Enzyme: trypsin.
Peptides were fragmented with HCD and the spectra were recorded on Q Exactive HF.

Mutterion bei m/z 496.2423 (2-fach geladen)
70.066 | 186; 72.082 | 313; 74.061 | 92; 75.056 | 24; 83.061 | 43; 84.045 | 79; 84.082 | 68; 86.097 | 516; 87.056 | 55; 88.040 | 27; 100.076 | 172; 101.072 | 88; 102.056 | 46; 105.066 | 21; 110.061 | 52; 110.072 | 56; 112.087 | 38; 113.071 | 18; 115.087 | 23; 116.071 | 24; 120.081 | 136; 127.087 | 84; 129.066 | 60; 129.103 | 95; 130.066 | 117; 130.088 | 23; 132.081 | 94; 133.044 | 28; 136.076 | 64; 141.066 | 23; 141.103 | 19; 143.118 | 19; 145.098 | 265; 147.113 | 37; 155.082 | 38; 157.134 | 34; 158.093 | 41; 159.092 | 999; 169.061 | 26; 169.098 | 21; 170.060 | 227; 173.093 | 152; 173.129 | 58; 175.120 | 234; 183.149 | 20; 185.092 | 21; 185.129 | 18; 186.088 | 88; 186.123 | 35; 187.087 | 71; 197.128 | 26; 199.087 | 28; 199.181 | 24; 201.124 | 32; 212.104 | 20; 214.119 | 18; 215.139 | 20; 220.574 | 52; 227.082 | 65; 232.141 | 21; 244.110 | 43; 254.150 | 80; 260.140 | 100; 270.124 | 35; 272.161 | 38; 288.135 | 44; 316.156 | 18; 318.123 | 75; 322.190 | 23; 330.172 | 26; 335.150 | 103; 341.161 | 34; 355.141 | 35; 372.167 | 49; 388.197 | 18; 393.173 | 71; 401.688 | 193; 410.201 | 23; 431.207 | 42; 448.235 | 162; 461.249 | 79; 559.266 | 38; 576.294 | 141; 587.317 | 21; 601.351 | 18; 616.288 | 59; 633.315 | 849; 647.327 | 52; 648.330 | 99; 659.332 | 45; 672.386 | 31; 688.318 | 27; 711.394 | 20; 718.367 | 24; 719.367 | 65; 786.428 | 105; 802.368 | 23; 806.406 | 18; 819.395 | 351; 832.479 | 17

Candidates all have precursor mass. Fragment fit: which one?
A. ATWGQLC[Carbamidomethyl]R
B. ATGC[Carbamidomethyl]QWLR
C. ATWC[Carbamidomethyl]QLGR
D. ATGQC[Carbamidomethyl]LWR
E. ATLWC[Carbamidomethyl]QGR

A

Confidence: 99%
Assigned peaks:
159.09  imm(W)
633.32  y5
86.10  imm(L/I)
819.40  y6
145.10  a2
175.12  y1
401.69  y6-NH3^2
448.24  y3
173.09  b2
576.29  y4
335.15  y2
260.14  int TW-CO
74.06  imm(T)
101.07  imm(Q)
186.09  int GQ
84.05  imm(Q-NH3)
318.12  y2-NH3
616.29  y5-NH3
372.17  int WGQ
288.14  int TW
244.11  int WG
431.21  y3-NH3
158.09  y1-NH3
112.09  imm(R-NH3)
559.27  y4-NH3
155.08  b2-H2O
270.12  int TW-H2O
341.16  b3-H2O
133.04  imm(C(cam))
410.20  y6^2
802.37  y6-NH3